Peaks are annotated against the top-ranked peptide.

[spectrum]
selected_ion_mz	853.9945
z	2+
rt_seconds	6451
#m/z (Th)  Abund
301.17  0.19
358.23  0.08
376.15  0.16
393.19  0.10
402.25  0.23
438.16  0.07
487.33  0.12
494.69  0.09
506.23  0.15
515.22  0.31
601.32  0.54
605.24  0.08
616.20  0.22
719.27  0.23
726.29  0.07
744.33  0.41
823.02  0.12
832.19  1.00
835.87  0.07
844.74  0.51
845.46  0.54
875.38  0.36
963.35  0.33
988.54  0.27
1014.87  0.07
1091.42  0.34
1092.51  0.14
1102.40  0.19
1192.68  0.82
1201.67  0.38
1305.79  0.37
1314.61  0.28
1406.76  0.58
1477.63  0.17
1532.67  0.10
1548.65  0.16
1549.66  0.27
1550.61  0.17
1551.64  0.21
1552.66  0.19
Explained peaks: 832.19 = y7, 1192.68 = y10, 1406.76 = y12, 844.74 = parent-H2O^2, 744.33 = b5, 1201.67 = b9, 1305.79 = y11, 875.38 = b6, 1091.42 = y9, 963.35 = y8, 515.22 = b3, 1314.61 = b10, 988.54 = b7, 402.25 = b2, 719.27 = y6, 616.20 = b4, 1102.40 = b8, 301.17 = b1, 376.15 = y3-NH3, 506.23 = y4, 1092.51 = y9 isotope, 487.33 = a3, 1532.67 = b12, 393.19 = y3, 605.24 = y5, 726.29 = b5-H2O
Ranked matches:
1. [TMT6plex]-ATLTQMLNVIFAR | 99%
Modifications: a TMT 6/10/11-plex tag on the N-terminus
Precursor mass error: -0.4 ppm
Explained intensity: 74%
Bonds covered: 11 of 12
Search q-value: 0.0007
Protein: Brefeldin A-inhibited guanine nucleotide-exchange protein 1 (Arfgef1, G3X9K3)
Location: 196-208
Organism: Mus musculus
Neutral mass: 1705.974 Da
Residues the ladder does not order: F11-A12

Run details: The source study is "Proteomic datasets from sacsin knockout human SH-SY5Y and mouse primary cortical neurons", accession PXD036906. This one is from Mus musculus. The proteins were cleaved with trypsin. Fragmented using CID. Fragment m/z values are accurate only to about 0.5.